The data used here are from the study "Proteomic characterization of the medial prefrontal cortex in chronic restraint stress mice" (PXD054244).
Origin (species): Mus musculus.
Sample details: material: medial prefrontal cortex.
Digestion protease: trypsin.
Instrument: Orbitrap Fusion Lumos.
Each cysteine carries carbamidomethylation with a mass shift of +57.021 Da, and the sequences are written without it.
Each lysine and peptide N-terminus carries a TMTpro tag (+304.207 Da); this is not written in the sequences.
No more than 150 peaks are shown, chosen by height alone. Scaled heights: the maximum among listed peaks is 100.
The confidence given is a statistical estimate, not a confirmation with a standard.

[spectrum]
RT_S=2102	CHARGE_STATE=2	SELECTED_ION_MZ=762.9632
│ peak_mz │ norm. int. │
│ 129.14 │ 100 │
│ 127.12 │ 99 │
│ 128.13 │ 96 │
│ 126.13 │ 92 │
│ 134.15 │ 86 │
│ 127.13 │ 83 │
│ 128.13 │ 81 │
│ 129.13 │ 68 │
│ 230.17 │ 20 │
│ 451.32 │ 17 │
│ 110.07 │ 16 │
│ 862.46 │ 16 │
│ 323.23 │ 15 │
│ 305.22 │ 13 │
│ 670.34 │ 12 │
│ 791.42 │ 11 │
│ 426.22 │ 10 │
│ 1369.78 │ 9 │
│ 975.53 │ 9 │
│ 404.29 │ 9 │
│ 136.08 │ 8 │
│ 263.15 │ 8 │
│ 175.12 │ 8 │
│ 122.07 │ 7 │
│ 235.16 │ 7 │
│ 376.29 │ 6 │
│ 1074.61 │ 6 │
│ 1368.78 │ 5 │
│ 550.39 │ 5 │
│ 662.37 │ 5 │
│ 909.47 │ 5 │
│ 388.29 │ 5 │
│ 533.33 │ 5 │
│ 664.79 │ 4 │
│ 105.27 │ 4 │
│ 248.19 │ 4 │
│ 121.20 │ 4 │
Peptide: VEEEALVK
Reliability: high
Close rivals: none
Modified residues: only the fixed ones; Molecular formula: C56[13C]14H119N11[15N]4O21; Theoretical neutral mass: 1523.9056 Da; Mass error: +4.1 ppm; Matched intensity: 84%; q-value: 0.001; From protein: Kelch-like protein 2 (Klhl2, Q8JZP3)
Fragment assignments: reporter ion = 129.14, reporter ion = 127.12, reporter ion = 128.13, reporter ion = 126.13, reporter ion = 134.15, reporter ion = 127.13, reporter ion = 128.13, reporter ion = 129.13, y1 = 451.32, b5 = 862.46, intact tag = 305.22, b4 = 791.42, b6 = 975.53, b1 = 404.29, a1 = 376.29, b7 = 1074.61, y2 = 550.39, b3 = 662.37, b2 = 533.33